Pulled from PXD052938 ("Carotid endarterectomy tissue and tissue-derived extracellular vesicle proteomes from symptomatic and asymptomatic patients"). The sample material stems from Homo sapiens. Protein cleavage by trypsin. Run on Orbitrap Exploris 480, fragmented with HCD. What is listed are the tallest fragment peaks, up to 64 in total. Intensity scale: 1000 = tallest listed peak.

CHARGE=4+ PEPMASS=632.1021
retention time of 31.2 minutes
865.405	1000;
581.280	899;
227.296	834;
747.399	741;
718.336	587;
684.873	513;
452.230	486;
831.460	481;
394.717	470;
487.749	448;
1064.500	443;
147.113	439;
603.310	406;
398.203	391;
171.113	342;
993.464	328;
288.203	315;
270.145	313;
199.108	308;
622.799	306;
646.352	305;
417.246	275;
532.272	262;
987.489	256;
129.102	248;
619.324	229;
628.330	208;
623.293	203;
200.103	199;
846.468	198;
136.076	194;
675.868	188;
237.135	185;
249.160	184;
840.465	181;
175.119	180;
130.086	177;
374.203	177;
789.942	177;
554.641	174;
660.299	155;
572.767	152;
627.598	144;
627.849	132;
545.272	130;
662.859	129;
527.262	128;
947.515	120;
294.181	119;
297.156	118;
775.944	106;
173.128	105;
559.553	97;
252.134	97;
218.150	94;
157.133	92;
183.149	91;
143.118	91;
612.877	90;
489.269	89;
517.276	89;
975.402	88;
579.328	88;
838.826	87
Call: ALGTHVIHSTHTLPLTVTSQQGVK [highly likely, 90%]
PTMs: none
Monoisotopic mass: 2524.3762 Da
Error: +1.2 ppm
Matched intensity: 29%
Bond coverage: 9 of 23
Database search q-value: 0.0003
Protein's organism: Homo sapiens
Precursor neutral mass: 2524.379 Da
Fragment ions:
y1-H2O 129.10
y1-NH3 130.09
y1 147.11
a2 157.13
y7++ 374.20
b14+++ 489.27
b6 579.33
b12-H2O++ 619.32
prec-H2O++++ 627.60
prec-NH3++++ 627.85
b12++ 628.33
y6 646.35
b13-H2O++ 675.87
b13++ 684.87
y7 747.40
b15++ 789.94
b16-H2O++ 831.46
b16++ 840.47
y8 846.47
y9 947.52